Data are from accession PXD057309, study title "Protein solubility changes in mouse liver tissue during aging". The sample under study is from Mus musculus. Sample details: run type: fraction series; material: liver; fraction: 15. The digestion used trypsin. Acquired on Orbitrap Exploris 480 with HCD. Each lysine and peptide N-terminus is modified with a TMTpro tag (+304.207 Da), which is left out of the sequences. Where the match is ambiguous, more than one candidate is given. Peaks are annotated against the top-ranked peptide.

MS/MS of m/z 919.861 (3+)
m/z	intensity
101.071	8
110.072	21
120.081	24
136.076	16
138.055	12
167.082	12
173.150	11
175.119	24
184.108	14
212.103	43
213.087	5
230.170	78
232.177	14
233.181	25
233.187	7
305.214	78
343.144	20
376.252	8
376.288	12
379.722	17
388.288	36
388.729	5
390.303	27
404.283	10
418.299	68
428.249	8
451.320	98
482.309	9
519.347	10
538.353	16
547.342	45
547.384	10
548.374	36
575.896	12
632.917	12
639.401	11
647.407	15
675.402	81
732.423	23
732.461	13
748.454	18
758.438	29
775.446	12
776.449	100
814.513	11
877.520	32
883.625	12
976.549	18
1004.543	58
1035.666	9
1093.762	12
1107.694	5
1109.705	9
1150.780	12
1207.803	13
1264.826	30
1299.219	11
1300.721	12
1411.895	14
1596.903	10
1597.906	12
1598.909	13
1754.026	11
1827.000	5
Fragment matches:
y1 +K: 451.320
y2 +K: 883.625
y4 +PL: 1093.762
y4^2+: 547.384
y5 +G: 1150.780
y5^2+: 575.896
y6 +G: 1207.803
y7 +G: 1264.826
y7^2+: 632.917
y8 +F: 1411.895
y11 +PNM: 1754.026
y11^2+: 877.520
b1 +L: 418.299
b2 +E: 547.342
b3 +Q: 675.402
b4 +T: 776.449
b6 +PM: 1004.543
b4-H2O: 758.438
a1: 390.303
a2: 519.347
a3: 647.407
a4: 748.454
a6: 976.549
int PN-CO: 184.108
int PN: 212.103
int MPN: 343.144
imm Q: 101.071
imm F: 120.081
cleaved tag: 305.214
Proposed sequence: LEQTPMPNMFGGGPLKK, 0.99
Chemical formula: C106[13C]21H208N24[15N]6O32S2
Monoisotopic mass: 2756.5539 Da
Explained intensity: 63%
Backbone bonds with an ion: 12 of 16
Source protein: N-fatty-acyl-amino acid synthase/hydrolase PM20D1 (Pm20d1, Q8C165)
Species: Mus musculus
Measured neutral mass: 2756.561 Da